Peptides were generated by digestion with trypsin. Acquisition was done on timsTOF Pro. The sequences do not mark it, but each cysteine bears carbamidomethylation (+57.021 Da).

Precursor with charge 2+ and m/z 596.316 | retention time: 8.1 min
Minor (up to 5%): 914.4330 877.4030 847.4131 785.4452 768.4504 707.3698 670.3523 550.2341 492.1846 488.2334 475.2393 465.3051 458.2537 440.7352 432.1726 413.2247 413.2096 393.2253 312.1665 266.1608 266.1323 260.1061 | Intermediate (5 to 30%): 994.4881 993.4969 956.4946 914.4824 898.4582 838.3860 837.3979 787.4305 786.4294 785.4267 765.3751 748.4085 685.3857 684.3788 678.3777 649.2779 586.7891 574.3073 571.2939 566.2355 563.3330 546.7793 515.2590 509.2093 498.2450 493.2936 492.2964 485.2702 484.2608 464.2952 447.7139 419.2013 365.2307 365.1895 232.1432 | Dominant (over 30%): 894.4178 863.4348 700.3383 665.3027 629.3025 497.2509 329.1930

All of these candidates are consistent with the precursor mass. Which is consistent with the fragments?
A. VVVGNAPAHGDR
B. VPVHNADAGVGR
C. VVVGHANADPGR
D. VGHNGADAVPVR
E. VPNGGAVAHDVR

The answer is VVVGHANADPGR, option C.

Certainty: near certain, 99%
Ion assignments:
329.1930: y3
700.3383: y7
863.4348: b9
497.2509: y10 2+
894.4178: y9
629.3025: y6
993.4969: y10
546.7793: y11 2+
419.2013: y8 2+
492.2964: b5
447.7139: y9 2+
837.3979: y8
748.4085: b8
563.3330: b6
515.2590: y5
232.1432: y2
877.4030: y9-NH3
312.1665: y3-NH3
488.2334: y10-H2O 2+
393.2253: int. VVGH